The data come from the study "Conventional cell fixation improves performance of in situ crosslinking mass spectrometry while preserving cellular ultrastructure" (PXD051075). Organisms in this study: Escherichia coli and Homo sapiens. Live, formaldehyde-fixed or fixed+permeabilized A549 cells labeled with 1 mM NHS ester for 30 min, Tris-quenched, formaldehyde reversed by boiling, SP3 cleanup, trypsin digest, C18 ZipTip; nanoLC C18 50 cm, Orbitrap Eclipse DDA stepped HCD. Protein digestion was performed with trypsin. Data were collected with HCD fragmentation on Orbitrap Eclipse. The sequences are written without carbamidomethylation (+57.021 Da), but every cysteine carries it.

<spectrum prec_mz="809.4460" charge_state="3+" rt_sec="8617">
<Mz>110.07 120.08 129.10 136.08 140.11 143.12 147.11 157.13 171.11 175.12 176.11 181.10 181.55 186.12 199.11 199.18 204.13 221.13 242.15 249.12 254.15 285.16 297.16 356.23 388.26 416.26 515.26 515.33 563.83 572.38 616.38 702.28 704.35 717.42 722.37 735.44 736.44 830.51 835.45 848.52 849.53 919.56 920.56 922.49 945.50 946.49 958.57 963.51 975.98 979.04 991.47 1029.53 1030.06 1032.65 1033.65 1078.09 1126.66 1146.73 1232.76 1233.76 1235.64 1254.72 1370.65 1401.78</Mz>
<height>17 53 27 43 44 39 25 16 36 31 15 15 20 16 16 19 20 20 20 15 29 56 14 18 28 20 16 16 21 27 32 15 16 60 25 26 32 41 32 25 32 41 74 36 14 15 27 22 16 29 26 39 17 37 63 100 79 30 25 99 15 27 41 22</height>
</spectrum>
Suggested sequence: ASLPTLGFTHFQPAQLTTVGK[Propionyl]R - 85%
Formula: C111H176N30O31; Monoisotopic mass: 2425.3118 Da; Precursor error: +1.8 ppm; Explained intensity: 33%; Cleavages seen: 13 of 21; Protein: Adenylosuccinate lyase (ADSL, P30566); Position in protein: 150-171; Taxon: Homo sapiens; Order taken from the database: A1-L3, P4-T5, G7-H10, P13-A14, G20-K21
Peaks accounted for:
mz,ion
110.07,imm(H)
120.08,imm(F)
175.12,y1
254.15,b3-H2O
297.16,int(QPA)
416.26,y3
515.33,y4
563.83,y10++
616.38,y5
717.42,y6
830.51,y7
922.49,y16++
958.57,y8
979.04,y17++
1078.09,y19++
1126.66,y10
1254.72,y11
1401.78,y12